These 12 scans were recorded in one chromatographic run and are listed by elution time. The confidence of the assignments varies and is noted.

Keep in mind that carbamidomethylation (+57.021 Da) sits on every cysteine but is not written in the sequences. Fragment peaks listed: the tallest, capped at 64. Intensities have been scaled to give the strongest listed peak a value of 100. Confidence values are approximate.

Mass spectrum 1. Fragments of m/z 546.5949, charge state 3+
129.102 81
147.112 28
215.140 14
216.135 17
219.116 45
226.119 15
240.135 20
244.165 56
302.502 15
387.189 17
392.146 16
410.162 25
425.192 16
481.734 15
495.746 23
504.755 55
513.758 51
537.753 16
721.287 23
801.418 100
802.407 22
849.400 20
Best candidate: none found

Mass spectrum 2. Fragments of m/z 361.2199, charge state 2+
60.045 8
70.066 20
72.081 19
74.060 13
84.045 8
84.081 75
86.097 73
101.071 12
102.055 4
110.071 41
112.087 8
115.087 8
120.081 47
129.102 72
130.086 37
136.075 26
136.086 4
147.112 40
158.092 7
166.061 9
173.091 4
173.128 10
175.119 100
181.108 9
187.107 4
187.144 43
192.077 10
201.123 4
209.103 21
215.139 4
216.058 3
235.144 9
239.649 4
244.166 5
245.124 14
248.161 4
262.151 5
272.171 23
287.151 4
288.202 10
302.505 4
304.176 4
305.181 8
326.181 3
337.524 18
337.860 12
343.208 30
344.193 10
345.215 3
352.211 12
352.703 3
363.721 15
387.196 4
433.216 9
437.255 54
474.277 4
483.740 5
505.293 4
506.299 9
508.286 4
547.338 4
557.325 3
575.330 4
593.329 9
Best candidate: no confident match

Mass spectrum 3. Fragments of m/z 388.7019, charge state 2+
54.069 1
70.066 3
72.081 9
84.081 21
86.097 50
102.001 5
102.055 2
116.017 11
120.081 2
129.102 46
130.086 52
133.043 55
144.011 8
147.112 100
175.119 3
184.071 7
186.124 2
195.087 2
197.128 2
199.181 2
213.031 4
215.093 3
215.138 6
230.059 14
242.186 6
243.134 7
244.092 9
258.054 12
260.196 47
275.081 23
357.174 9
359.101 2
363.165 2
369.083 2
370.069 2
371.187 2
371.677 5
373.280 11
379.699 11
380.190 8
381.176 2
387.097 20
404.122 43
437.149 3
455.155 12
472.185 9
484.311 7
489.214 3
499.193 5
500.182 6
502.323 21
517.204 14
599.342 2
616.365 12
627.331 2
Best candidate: unknown

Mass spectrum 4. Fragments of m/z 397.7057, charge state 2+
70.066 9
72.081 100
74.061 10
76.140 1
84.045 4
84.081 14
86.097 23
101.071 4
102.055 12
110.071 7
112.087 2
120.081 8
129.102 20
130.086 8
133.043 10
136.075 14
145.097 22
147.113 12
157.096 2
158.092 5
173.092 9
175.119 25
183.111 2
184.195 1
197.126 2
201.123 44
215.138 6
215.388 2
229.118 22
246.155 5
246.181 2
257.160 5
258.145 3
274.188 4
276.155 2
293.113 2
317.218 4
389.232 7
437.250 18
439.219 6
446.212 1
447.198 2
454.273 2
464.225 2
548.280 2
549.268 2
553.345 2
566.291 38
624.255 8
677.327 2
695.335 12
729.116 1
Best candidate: none found

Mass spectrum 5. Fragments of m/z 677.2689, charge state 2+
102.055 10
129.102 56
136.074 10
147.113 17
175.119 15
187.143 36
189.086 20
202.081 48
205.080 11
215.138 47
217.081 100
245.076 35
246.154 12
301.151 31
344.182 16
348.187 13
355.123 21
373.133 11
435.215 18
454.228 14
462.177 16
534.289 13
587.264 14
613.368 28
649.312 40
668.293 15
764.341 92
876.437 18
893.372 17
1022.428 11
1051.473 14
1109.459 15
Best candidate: unassigned

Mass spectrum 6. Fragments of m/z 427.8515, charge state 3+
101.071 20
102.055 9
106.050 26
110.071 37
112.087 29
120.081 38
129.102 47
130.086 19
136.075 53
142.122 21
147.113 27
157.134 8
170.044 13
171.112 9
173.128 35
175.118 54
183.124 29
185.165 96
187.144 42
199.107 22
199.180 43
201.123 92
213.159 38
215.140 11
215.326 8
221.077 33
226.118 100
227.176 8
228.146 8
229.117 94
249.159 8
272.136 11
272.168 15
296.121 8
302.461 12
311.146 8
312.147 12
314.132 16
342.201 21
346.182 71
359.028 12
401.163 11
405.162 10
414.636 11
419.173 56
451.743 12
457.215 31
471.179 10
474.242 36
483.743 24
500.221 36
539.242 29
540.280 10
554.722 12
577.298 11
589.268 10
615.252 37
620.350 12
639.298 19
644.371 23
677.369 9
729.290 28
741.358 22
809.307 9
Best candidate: no reliable match

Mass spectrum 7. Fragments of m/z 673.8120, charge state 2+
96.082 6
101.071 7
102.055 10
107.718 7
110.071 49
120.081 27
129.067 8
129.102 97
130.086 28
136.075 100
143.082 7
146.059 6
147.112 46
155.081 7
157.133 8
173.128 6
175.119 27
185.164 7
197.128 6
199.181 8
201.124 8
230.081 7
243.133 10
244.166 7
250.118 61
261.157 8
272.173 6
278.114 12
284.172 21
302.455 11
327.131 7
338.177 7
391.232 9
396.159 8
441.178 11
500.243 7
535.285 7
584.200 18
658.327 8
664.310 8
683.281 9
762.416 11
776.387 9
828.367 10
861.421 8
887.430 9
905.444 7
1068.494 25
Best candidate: unassigned

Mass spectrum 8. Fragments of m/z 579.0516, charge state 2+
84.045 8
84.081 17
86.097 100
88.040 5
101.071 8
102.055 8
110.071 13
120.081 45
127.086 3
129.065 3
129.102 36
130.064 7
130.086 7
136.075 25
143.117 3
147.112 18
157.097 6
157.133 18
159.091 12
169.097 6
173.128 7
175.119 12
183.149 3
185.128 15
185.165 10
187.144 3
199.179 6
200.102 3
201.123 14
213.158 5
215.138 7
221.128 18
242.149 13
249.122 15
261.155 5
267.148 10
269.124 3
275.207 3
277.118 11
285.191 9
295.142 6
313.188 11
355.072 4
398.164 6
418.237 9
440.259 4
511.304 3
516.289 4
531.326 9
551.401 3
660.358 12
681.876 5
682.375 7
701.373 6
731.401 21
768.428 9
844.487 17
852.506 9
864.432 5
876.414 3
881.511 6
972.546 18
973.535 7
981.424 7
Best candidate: unidentified
A peptide near this m/z would explain some peaks: LAGALAELGVSR (2+, m/z 578.84): y1 175.12, b2 185.13, b3 242.15, b4 313.19, y5 531.33, y7 731.40, y8 844.49, y10 972.55

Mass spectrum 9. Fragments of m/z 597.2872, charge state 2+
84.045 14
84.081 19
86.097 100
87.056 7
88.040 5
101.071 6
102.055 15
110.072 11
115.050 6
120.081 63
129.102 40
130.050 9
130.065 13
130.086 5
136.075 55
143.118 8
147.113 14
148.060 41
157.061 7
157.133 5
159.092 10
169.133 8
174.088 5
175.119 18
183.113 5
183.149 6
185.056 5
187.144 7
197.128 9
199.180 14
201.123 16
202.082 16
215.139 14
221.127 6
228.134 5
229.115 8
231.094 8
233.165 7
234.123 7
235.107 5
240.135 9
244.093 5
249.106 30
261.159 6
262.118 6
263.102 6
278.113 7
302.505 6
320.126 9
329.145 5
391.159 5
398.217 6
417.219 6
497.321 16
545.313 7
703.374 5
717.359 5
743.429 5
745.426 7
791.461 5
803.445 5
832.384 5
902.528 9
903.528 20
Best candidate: no reliable match

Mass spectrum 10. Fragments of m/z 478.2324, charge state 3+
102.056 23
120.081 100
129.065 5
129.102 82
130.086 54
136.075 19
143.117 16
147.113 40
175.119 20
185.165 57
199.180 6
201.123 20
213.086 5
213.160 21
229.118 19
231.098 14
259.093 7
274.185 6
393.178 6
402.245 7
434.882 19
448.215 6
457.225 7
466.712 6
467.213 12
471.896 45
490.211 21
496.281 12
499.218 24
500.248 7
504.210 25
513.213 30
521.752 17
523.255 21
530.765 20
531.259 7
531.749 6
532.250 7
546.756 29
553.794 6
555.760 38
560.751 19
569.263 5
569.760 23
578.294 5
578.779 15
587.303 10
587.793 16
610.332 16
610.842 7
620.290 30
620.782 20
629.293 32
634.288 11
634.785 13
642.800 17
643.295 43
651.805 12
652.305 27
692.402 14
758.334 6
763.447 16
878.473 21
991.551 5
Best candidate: no peptide assigned

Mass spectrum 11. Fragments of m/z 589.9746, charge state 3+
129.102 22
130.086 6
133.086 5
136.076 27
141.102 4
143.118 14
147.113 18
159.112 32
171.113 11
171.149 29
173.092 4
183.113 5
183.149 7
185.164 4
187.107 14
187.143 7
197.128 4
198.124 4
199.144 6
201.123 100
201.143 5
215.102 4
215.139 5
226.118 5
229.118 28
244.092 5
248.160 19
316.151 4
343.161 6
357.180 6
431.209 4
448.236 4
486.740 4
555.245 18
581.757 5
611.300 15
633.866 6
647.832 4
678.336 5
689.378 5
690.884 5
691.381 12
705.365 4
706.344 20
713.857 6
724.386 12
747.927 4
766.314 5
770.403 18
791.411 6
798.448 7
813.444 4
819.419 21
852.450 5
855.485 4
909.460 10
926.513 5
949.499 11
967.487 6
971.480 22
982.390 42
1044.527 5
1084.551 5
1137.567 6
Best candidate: unknown

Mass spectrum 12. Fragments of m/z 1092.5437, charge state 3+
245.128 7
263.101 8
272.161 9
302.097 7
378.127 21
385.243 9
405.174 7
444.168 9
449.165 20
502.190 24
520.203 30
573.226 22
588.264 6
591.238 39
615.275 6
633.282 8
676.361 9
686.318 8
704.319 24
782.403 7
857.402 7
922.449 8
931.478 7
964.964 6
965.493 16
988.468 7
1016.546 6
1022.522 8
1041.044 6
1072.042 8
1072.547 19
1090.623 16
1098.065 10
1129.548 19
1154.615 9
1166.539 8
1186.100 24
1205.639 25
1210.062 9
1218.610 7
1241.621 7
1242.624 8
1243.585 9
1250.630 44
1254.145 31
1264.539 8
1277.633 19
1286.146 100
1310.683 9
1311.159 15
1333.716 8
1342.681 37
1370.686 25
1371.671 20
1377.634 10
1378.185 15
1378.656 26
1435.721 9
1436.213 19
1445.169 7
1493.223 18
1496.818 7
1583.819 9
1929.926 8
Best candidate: unassigned

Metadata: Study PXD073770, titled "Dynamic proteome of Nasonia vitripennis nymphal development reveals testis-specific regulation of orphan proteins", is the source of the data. The biological source of the sample is Nasonia vitripennis. The proteins underwent trypsin digestion. Source instrument: Q Exactive HF.